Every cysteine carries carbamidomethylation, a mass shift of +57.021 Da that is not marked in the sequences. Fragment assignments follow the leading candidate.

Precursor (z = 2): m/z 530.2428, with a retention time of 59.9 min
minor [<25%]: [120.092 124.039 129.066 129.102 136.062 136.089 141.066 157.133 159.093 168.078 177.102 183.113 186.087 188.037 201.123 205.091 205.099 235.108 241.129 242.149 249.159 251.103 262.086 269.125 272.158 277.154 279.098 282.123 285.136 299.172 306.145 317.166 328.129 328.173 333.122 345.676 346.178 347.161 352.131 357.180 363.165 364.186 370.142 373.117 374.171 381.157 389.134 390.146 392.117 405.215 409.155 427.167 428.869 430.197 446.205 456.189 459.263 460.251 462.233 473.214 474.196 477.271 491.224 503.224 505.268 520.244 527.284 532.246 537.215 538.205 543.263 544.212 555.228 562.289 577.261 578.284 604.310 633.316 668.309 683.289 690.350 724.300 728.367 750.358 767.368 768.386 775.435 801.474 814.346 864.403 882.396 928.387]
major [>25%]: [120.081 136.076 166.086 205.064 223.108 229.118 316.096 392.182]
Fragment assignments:
y1	166.086
y2	223.108
y3	370.142
y4	427.167
y5	555.228
y6	668.309
b2	229.118
b3	392.182
b4	505.268
b5	633.316
b6	690.350
y2-H2O	205.099
y3-CH4SO	306.145
y3-H2O	352.131
y4-CH4SO	363.165
y4-H2O	409.155
y5-CH4SO	491.224
y5-NH3	538.205
y6-CH4SO	604.310
y7-CH4SO	767.368
y7-NH3	814.346
y8-CH4SO	882.396
y8-H2O	928.387
b3-H2O	374.171
a2	201.123
a3	364.186
a4	477.271
internal QG	186.087
internal GM[+15.9949]	205.064
internal IQ	242.149
internal YI-CO	249.159
internal DY-CO	251.103
internal GM[+15.9949]G	262.086
internal YI	277.154
internal DY	279.098
internal IQG	299.172
internal QGM[+15.9949]	333.122
internal QGM[+15.9949]G	390.146
internal YIQ	405.215
internal IQGM[+15.9949]	446.205
internal YIQG	462.233
internal DYIQ	520.244
imm. F	120.081
imm. Y	136.076
Possible identities:
1) LDYIQGM[+15.9949]GF: 0.99
Formula: C48H70N10O15S; Monoisotopic mass: 1058.4743 Da; Precursor mass error: -3.1 ppm; Share of listed intensity explained: 67%; Bond coverage: 7 of 8; Peptide ends: one end was not made by the enzyme

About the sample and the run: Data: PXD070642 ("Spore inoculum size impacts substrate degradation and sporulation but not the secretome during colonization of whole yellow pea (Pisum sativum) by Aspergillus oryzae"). Organisms in this study: Lathyrus oleraceus and Aspergillus oryzae RIB40. Conditions of this sample: material: aqueous extract of colonized pea; time: 7 days; medium: whole yellow pea (solid-state fermentation). Proteolytic enzyme: trypsin. Instrument of acquisition: Orbitrap Exploris 480.